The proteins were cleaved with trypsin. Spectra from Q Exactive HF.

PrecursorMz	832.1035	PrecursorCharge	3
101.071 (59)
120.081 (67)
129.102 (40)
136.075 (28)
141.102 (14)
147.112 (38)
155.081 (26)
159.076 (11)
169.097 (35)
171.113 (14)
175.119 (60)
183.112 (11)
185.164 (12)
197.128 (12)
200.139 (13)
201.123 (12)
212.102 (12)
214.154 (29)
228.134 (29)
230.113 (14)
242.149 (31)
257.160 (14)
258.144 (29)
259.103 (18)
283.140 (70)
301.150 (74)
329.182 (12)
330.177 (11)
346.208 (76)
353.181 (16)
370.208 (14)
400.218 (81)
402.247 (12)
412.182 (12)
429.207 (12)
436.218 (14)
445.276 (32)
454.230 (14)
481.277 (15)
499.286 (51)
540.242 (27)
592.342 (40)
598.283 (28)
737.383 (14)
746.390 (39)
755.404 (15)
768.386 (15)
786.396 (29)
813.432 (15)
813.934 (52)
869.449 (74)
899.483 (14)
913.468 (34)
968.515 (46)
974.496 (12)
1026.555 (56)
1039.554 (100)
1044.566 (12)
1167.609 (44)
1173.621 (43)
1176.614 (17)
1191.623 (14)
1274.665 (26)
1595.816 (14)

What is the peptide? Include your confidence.
ATQVVSEAIASGNVQAVNYFVAQK (prob. 0.99)

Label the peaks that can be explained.
1039.55 y9; 400.22 b4; 346.21 y3; 301.15 b3; 869.45 y7; 283.14 b3-H2O; 120.08 F immonium; 101.07 Q immonium; 499.29 b5; 968.52 y8; 1167.61 y10; 129.10 y1-H2O; 592.34 y5; 147.11 y1; 445.28 y4; 258.14 y2-NH3; 228.13 internal-QV; 786.40 b8; 136.08 Y immonium; 155.08 b2-H2O; 259.10 internal-SGN; 755.40 y6; 768.39 b8-H2O; 481.28 b5-H2O; 257.16 y2-H2O; 899.48 b9; 230.11 internal-TQ; 171.11 internal-AV; 1595.82 y15; 200.14 internal-QV-CO; 212.10 internal-TQ-H2O; 329.18 y3-NH3; 159.08 internal-AS

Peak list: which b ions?
b3, b4, b5, b8 and b9.

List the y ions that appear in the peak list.
y1, y3, y4, y5, y6, y7, y8, y9, y10 and y15.

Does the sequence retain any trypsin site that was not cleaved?
Zero missed sites.

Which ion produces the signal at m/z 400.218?
Assignment for m/z 400.218: b4, i.e. the first 4 residues (ATQV), charge 1+.